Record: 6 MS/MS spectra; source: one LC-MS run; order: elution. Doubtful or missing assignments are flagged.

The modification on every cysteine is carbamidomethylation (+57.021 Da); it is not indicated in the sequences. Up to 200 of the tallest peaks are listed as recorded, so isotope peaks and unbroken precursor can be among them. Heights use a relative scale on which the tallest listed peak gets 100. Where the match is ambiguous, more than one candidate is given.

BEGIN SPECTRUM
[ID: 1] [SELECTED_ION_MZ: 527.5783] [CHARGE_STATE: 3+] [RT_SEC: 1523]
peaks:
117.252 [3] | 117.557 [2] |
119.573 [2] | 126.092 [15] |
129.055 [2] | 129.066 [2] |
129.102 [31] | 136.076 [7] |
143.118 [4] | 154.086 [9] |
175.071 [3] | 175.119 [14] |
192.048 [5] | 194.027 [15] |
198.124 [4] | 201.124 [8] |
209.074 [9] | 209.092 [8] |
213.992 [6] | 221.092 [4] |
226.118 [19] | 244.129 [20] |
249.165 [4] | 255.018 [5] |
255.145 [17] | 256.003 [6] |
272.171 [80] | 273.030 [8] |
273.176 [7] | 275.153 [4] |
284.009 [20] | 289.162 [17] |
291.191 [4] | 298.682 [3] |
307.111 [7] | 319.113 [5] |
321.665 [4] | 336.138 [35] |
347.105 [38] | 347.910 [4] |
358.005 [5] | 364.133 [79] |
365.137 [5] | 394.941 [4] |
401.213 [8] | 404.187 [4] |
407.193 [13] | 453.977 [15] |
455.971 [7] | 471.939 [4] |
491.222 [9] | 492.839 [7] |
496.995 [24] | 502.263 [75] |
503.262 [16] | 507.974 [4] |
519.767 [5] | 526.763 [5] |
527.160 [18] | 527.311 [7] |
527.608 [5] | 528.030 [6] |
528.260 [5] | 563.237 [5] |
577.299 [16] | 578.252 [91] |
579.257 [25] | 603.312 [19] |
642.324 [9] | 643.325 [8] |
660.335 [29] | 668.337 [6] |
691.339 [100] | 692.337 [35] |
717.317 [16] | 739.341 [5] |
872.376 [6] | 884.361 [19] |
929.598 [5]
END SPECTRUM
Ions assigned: imm. Y at 136.076, y1+ at 175.119, int YG at 221.092, b2-H2O+ at 226.118, b2+ at 244.129, y2-NH3+ at 255.145, y2+ at 272.171, y2+ iso1 at 273.176, y6-H2O++ at 321.665, y3+ at 401.213, b3+ at 407.193, y4+ at 502.263, y4+ iso1 at 503.262, b5+ at 577.299, y5+ at 603.312, y6-H2O+ at 642.324, y6-H2O+ iso1 at 643.325, y6+ at 660.335, b6+ at 691.339, b6+ iso1 at 692.337, y8-H2O+ at 872.376
Likeliest peptide: DKYGINDN(deam)GTTEPR
Posterior probability: 0.85
Competing matches: DKYGIN(deam)DNGTTEPR (0.15)
Chemical formula: C65H101N19O27; Precursor mass error: +1.0 ppm; Protein match: DNA-directed RNA polymerase III subunit RPC1 (POLR3A, O14802)

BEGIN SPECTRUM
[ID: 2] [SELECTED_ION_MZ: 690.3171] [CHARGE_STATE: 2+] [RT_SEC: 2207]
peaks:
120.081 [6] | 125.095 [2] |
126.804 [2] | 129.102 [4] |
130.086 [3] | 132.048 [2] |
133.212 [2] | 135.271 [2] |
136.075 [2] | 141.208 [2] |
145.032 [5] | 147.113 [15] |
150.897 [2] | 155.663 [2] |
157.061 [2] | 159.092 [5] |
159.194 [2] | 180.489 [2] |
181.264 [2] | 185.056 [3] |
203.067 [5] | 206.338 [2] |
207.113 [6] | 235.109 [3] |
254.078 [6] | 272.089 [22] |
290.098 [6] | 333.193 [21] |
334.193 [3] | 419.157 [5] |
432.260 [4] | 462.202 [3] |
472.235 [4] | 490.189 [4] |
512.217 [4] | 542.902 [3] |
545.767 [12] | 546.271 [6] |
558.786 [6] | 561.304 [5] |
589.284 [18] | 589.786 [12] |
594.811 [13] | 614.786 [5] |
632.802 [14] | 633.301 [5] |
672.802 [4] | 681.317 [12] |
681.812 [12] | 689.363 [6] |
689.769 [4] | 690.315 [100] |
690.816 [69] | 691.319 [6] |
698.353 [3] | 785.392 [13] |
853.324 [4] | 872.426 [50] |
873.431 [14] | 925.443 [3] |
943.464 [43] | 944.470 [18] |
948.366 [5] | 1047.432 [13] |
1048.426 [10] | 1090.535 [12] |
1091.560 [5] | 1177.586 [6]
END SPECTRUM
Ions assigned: imm. F at 120.081, y1-H2O+ at 129.102, y1-NH3+ at 130.086, y1+ at 147.113, imm. W at 159.092, b2-H2O+ at 185.056, b2+ at 203.067, int SF-CO at 207.113, int SF at 235.109, b3-H2O+ at 272.089, b3+ at 290.098, y2+ at 333.193, y2+ iso1 at 334.193, b4-H2O+ at 419.157, y3+ at 432.260, y8++ at 472.235, b5-H2O+ at 490.189, y9++ at 545.767, y9++ iso1 at 546.271, y4+ at 561.304, y10++ at 589.284, y10++ iso1 at 589.786, y11++ at 632.802, y11++ iso1 at 633.301, prec-H2O++ at 681.317, prec++ at 690.315, prec++ iso1 at 690.816, prec++ iso2 at 691.319, y5+ at 698.353, y6+ at 785.392, y7+ at 872.426, y7+ iso1 at 873.431, y8-H2O+ at 925.443, y8+ at 943.464, y8+ iso1 at 944.470, b9+ at 948.366, b10+ at 1047.432, b10+ iso1 at 1048.426, y9+ at 1090.535
Likeliest peptide: N(deam)SSFASSHEVWK
Posterior probability: 0.99
Chemical formula: C61H86N16O21; Precursor mass error: +3.1 ppm; Protein match: DNA-directed RNA polymerase III subunit RPC6 (POLR3F, Q9H1D9)

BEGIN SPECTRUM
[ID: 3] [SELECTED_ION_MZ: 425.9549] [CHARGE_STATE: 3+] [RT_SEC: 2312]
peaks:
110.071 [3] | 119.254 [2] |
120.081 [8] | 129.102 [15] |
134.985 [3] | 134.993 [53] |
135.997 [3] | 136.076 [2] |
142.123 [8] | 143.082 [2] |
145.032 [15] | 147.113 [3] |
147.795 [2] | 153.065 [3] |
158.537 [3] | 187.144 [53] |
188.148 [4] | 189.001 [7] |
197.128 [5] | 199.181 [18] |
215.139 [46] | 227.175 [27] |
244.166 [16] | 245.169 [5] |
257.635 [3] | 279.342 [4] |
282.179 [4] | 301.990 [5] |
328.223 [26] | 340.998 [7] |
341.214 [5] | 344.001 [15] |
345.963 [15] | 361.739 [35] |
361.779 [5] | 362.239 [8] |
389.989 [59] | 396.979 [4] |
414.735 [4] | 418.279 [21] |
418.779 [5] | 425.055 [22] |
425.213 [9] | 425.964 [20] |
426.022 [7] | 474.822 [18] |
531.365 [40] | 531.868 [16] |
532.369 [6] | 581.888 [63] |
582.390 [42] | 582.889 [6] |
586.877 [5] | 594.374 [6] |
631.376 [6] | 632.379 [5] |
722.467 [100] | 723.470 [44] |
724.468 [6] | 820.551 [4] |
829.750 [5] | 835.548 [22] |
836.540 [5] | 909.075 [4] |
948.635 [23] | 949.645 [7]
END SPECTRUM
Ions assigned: y1-H2O+ at 129.102, y1+ at 147.113, a2+ at 187.144, a2+ iso1 at 188.148, b2-H2O+ at 197.128, int IL-CO at 199.181, b2+ at 215.139, int IL at 227.175, y2+ at 244.166, y2+ iso1 at 245.169, b3+ at 328.223, y3+ at 341.214, y6++ at 361.739, y6++ iso1 at 362.239, y7++ at 418.279, y7++ iso1 at 418.779, y8++ at 474.822, y9++ at 531.365, y9++ iso1 at 531.868, y9++ iso2 at 532.369, y10++ at 581.888, y10++ iso1 at 582.390, y10++ iso2 at 582.889, y6+ at 722.467, y6+ iso1 at 723.470, y6+ iso2 at 724.468, y7+ at 835.548, y8+ at 948.635, y8+ iso1 at 949.645
Likeliest peptide: ITILLPKRPPK
Posterior probability: 0.99
Chemical formula: C61H110N16O13; Precursor mass error: -0.7 ppm; Protein match: DNA-directed RNA polymerase III subunit RPC7-like (POLR3GL, Q9BT43)

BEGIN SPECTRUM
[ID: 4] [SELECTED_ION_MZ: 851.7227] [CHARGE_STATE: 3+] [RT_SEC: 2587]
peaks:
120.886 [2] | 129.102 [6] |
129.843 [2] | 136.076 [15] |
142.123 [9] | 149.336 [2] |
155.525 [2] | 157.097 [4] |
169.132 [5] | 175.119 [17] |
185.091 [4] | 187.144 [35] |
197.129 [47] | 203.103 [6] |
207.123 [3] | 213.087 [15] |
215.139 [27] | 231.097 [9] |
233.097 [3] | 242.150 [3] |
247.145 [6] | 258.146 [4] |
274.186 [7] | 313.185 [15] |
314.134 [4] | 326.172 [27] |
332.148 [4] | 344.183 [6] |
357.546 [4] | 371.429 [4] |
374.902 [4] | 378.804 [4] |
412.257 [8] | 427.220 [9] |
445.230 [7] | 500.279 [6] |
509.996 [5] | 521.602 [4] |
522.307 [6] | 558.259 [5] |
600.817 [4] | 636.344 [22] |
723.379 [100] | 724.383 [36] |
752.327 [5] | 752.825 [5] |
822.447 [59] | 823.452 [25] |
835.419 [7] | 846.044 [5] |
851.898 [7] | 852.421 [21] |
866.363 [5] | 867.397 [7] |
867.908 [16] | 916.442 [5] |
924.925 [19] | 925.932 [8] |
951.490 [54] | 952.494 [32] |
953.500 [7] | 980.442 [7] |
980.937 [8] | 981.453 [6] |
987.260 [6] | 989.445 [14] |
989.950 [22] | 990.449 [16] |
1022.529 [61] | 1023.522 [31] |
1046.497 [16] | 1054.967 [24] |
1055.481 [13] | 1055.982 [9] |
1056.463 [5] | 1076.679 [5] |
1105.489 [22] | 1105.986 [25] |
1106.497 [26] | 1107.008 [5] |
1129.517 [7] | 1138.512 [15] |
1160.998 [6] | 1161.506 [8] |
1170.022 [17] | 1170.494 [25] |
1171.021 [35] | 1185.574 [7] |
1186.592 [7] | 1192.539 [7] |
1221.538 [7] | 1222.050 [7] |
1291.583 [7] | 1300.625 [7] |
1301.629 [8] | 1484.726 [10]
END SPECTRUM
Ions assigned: imm. Y at 136.076, y1+ at 175.119, a2+ at 187.144, b2-H2O+ at 197.129, int TE-CO at 203.103, int TE-H2O at 213.087, b2+ at 215.139, int TE at 231.097, int TM at 233.097, int FV at 247.145, y2+ at 274.186, b3-H2O+ at 326.172, b3+ at 344.183, b4-H2O+ at 427.220, b4+ at 445.230, y4+ at 522.307, b5-H2O+ at 558.259, y5+ at 636.344, y6+ at 723.379, y6+ iso1 at 724.383, y7+ at 822.447, y7+ iso1 at 823.452, prec-NH3+++ at 846.044, b15++ at 866.363, y16++ at 924.925, y8+ at 951.490, y8+ iso1 at 952.494, y8+ iso2 at 953.500, y17-H2O++ at 980.442, y17-H2O++ iso1 at 980.937, y17++ at 989.445, y17++ iso1 at 989.950, y17++ iso2 at 990.449, y9+ at 1022.529, y18++ at 1054.967, y19++ at 1105.489, y19++ iso1 at 1105.986, y19++ iso2 at 1106.497, y19++ iso3 at 1107.008, y20-H2O++ at 1160.998, y20-H2O++ iso1 at 1161.506, y20++ at 1170.022, y11+ at 1300.625, y11+ iso1 at 1301.629
Likeliest peptide: LTETMEDGKTM(ox)DYAEVSNTFVR
Posterior probability: 0.99
Chemical formula: C107H169N27O41S2; Precursor mass error: +2.0 ppm; Protein match: DNA-directed RNA polymerase III subunit RPC3 (POLR3C, Q9BUI4)

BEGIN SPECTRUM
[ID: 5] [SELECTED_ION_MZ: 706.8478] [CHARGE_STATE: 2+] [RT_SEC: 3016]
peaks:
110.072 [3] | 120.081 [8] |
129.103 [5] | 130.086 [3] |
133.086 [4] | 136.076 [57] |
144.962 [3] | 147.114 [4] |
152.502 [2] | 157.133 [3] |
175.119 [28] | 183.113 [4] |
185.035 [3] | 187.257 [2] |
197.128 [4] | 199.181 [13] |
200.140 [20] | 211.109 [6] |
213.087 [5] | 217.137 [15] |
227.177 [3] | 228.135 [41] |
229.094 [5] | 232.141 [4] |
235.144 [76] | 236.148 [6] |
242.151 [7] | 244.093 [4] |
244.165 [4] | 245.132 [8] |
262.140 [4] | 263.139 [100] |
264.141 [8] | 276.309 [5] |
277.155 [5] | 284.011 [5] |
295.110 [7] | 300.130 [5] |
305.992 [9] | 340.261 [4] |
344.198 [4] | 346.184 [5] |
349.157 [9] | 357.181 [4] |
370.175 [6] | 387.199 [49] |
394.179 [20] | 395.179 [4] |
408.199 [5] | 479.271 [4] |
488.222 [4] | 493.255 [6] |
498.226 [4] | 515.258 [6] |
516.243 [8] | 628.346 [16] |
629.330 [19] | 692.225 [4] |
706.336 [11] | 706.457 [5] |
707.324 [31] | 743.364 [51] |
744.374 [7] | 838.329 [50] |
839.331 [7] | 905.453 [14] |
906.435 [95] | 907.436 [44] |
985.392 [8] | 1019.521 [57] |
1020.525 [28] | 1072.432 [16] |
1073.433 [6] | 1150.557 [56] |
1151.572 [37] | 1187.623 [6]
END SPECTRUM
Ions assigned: imm. Y at 136.076, y1+ at 175.119, int PD at 213.087, a2+ at 235.144, a2+ iso1 at 236.148, int LQ at 242.151, b2-H2O+ at 245.132, b2+ at 263.139, b2+ iso1 at 264.141, int LY at 277.155, int YM at 295.110, y3-NH3+ at 370.175, y3+ at 387.199, b3+ at 394.179, b3+ iso1 at 395.179, y4-NH3+ at 498.226, y4+ at 515.258, y5+ at 628.346, y6+ at 743.364, y6+ iso1 at 744.374, y7+ at 906.435, y7+ iso1 at 907.436, y8+ at 1019.521, y8+ iso1 at 1020.525, y9+ at 1150.557
Likeliest peptide: VYMLYN(deam)LQPDR
Posterior probability: 0.80
Competing matches: VYMLYNLQ(deam)PDR (0.20)
Protein match: DNA-directed RNA polymerase III subunit RPC6 (POLR3F, Q9H1D9)

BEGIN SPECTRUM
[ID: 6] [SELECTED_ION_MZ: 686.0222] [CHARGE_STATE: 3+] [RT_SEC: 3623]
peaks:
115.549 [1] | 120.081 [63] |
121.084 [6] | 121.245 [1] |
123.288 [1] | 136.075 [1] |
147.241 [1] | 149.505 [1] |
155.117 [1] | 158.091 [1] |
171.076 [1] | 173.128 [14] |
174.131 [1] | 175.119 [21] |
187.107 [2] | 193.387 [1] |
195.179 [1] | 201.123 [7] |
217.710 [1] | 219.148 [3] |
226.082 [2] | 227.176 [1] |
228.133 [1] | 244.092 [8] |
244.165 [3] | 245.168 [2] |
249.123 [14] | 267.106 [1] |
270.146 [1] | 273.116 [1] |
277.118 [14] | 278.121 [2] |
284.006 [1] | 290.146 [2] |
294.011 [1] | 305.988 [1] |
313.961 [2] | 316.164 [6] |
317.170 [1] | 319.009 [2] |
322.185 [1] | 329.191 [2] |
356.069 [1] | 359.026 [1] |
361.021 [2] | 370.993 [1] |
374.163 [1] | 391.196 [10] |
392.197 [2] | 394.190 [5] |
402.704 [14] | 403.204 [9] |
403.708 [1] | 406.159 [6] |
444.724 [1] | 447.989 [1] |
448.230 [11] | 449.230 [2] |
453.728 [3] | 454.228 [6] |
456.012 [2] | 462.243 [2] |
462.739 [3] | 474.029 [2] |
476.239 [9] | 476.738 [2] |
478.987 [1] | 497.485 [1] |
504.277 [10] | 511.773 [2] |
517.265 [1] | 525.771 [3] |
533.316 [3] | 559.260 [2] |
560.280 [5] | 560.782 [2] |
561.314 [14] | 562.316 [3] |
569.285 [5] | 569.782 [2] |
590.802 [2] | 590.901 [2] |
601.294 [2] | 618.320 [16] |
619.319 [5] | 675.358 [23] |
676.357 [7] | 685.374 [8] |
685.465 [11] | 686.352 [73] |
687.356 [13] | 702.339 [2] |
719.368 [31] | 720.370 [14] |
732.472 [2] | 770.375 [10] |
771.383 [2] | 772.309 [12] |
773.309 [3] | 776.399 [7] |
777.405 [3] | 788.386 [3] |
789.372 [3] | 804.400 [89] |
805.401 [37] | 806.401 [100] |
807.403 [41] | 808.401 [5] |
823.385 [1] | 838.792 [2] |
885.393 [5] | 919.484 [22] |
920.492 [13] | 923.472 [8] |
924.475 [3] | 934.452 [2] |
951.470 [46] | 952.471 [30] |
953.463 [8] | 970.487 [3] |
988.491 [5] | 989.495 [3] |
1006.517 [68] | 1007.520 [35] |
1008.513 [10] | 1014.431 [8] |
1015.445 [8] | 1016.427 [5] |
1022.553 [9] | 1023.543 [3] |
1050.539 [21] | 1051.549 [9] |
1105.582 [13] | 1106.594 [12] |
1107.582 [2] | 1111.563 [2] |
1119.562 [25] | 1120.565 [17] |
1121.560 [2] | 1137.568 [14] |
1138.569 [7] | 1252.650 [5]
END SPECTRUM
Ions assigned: imm. F at 120.081, imm. F iso1 at 121.084, imm. Y at 136.075, y1-NH3+ at 158.091, int SI-CO at 173.128, int SI-CO iso1 at 174.131, y1+ at 175.119, int VS at 187.107, int SI at 201.123, int NE-H2O at 226.082, int IN at 228.133, int NE at 244.092, int EF-CO at 249.123, y2-NH3+ at 273.116, int EF at 277.118, int EF iso1 at 278.121, y2+ at 290.146, y3-NH3+ at 374.163, y3+ at 391.196, y3+ iso1 at 392.197, b7-NH3++ at 394.190, b7++ at 402.704, b7++ iso1 at 403.204, b7++ iso2 at 403.708, b4+ at 448.230, b4+ iso1 at 449.230, b8++ at 476.239, b8++ iso1 at 476.738, y4+ at 504.277, b9++ at 525.771, a5+ at 533.316, b10-H2O++ at 560.280, b10-H2O++ iso1 at 560.782, b5+ at 561.314, b5+ iso1 at 562.316, b10++ at 569.285, b10++ iso1 at 569.782, y5-NH3+ at 601.294, y5+ at 618.320, y5+ iso1 at 619.319, b6+ at 675.358, b6+ iso1 at 676.357, y6-NH3+ at 702.339, y6+ at 719.368, y6+ iso1 at 720.370, y7-H2O+ at 788.386, y7-NH3+ at 789.372, b7+ at 804.400, b7+ iso1 at 805.401, y7+ at 806.401, y7+ iso1 at 807.403, y7+ iso2 at 808.401, y8+ at 919.484, y8+ iso1 at 920.492, a8+ at 923.472, a8+ iso1 at 924.475, b8+ at 951.470, b8+ iso1 at 952.471, y9+ at 1006.517, y9+ iso1 at 1007.520, b9+ at 1050.539, b9+ iso1 at 1051.549, y10+ at 1105.582, y10+ iso1 at 1106.594, b10-H2O+ at 1119.562, b10-H2O+ iso1 at 1120.565, b10-H2O+ iso2 at 1121.560, b10+ at 1137.568, b10+ iso1 at 1138.569, y11+ at 1252.650
Likeliest peptide: RAGYINEFVSISTNLTDR
Posterior probability: 0.99
Chemical formula: C89H142N26O30; Precursor mass error: +3.0 ppm; Protein match: DNA-directed RNA polymerase III subunit RPC2 (POLR3B, Q9NW08)

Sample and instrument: Taxon: Homo sapiens. Proteins were subjected to digestion with trypsin. Fragmentation by HCD.